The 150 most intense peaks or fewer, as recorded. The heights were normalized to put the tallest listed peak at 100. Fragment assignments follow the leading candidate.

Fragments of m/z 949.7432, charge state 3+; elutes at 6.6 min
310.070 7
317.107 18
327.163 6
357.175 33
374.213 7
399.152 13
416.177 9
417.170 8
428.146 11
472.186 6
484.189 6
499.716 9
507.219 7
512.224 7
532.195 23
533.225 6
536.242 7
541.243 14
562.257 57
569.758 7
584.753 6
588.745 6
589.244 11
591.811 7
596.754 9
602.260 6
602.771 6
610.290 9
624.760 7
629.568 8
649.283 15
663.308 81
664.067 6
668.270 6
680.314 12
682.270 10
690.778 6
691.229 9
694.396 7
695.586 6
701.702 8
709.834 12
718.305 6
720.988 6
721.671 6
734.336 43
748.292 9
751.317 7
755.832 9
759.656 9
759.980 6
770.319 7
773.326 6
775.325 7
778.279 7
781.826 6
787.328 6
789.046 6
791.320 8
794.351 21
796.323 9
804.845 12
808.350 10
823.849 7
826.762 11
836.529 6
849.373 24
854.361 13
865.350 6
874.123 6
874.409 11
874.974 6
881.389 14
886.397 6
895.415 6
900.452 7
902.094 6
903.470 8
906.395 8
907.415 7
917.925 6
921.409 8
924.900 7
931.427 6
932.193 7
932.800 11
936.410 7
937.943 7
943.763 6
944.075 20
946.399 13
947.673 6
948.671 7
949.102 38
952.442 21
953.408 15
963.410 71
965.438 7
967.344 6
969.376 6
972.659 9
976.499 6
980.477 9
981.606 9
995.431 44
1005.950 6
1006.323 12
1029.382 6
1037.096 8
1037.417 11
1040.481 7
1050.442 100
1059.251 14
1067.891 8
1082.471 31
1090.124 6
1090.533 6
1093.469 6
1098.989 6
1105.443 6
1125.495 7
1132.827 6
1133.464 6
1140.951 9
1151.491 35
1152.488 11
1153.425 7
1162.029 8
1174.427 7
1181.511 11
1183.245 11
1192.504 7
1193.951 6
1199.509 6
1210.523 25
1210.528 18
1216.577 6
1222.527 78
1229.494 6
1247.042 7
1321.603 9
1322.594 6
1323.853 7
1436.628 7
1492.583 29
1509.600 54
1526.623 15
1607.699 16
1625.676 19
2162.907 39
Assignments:
m/z 562.257: y5
m/z 663.308: y6
m/z 734.336: y7
m/z 849.373: y8
m/z 963.410: y9
m/z 1050.442: y10
m/z 1151.491: y11
m/z 1222.527: y12
m/z 1321.603: y13
m/z 1436.628: y14
m/z 357.175: b3
m/z 680.314: b5
m/z 794.351: b6
m/z 881.389: b7
m/z 995.431: b8
m/z 1082.471: b9
m/z 1210.523: b10
m/z 649.283: b11^2
m/z 1526.623: b13
m/z 1625.676: b14
m/z 416.177: y8-H2O^2
m/z 946.399: y9-NH3
m/z 1133.464: y11-H2O
m/z 602.771: y12-H2O^2
m/z 533.225: b9-NH3^2
m/z 1192.504: b10-H2O
m/z 596.754: b10-H2O^2
m/z 1509.600: b13-NH3
m/z 1607.699: b14-H2O
m/z 804.845: b14-NH3^2
m/z 944.075: precursor-NH3^3
m/z 317.107: int(SND)
m/z 417.170: int(SNSQ)
m/z 1152.488: y11 isotope
Assignment: (ac)-SQVWHNSNSQSNDVATSNDATGSNER
Confidence: 0.99
Theoretical neutral mass: 2846.2088 Da; Mass error: -0.4 ppm; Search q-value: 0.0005; Protein match: Transcriptional regulatory protein SIN3 (SIN3, P22579); Location: 2-27; Organism: Saccharomyces cerevisiae; Neutral mass: 2846.208 Da; Residues the ladder does not order: S1-V3, W4-H5, G22-R26

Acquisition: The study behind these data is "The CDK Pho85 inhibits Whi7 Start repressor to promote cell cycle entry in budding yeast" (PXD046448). Species sampled: Saccharomyces cerevisiae. Sample conditions: genotype: wild type; method: TiO2 phospho enrichment, timsTOF Flex ddaPASEF. Proteins were proteolysed with trypsin.